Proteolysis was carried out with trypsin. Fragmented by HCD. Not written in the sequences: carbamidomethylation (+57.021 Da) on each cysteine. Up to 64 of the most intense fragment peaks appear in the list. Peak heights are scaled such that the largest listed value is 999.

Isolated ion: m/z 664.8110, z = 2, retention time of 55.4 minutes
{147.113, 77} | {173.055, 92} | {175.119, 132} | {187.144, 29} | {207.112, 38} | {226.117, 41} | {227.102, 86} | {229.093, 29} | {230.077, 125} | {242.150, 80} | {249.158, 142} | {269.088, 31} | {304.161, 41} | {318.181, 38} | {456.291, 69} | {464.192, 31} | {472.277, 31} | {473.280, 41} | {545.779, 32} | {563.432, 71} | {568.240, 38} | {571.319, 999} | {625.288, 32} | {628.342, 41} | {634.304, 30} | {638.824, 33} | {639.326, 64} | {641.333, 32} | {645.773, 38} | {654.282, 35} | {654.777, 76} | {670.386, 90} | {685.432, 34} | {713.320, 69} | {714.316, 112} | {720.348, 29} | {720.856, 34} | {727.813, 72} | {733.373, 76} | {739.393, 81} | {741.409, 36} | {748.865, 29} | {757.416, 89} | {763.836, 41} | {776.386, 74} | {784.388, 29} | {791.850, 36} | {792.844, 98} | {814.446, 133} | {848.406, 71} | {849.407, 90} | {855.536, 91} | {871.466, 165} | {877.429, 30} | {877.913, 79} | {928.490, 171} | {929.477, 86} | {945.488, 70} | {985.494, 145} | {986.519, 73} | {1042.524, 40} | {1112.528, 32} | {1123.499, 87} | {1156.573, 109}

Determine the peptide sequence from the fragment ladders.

The neutral mass of the precursor (m/z 664.8110, 2+) is 1327.607 Da.

Start at 19.018 (water plus a proton) and follow the y series from the C-terminus:
y1 175.119: +156.101 = R
y2 304.161: +129.042 = E
y ion 571.319: +267.158 = a stretch of undetermined residues
y ion 670.386: +99.067 = V
y ion 757.416: +87.030 = S
y ion 814.446: +57.030 = G
y ion 871.466: +57.020 = G
y ion 928.490: +57.024 = G
y ion 985.494: +57.004 = G
y ion 1042.524: +57.030 = G
y ion 1156.573: +114.049 = a mass that would fit N, or G + G
Spacing between the final y ion and MH+: 172.04 = a gap (could be D + G, in either order)

Reading from the N-terminal end, the b series starts at a proton (1.007):
b ion 173.055: +172.048 = a gap (could be D + G, in either order)
b ion 230.077: +57.022 = G

From b 230.077, y 1042.524 and the neutral mass: 57.02 = G

What the steps support is [172.048]GGGGGGGSV[267.158]ER; they leave the rest open.

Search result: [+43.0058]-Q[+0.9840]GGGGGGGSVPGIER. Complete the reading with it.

- [+43.0058]-Q[+0.9840]: calculated 172.048, observed 172.048
- PGI: calculated 267.158, observed 267.158
Its calculated mass is 1327.612 Da, and the precursor gives 1327.607.

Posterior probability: 0.99
Peak assignments: b(1) 173.055, y(1) 175.119, int GGGG 229.093, b(2) 230.077, b(3)-H2O 269.088, y(2) 304.161, y(5) 571.319, y(6) 670.386, y(7) 757.416, y(8) 814.446, y(9) 871.466, y(10) 928.490, y(11) 985.494, y(12) 1042.524, y(14) 1156.573